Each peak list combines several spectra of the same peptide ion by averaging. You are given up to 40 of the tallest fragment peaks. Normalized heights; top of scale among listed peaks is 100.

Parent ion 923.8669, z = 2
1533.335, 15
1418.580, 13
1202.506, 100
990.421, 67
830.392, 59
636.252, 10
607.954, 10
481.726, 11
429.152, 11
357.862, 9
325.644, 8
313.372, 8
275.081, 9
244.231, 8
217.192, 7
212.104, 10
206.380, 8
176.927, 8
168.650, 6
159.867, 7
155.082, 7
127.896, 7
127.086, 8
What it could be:
- GPNC[+57.0215]SEPDC[+57.0215]PGNC[+57.0215]NLR [90%]
Calculated mass: 1845.7193 Da | Intensity explained: 70% | Protein: Tenascin (Tnc, Q80YX1) | Organism: Mus musculus | Order taken from the database: G1-P2, N3-C4, S5-E6, P7-D8, P10-R16
Assignments: {"127.086": "a_2", "155.082": "b_2", "212.104": "PN internal", "275.081": "NC[+57.0215] internal", "429.152": "b_4", "830.392": "y_7", "990.421": "y_8", "1202.506": "y_10", "1418.580": "y_12"}

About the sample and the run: The sample is from Mus musculus. Which fragmentation method? HCD.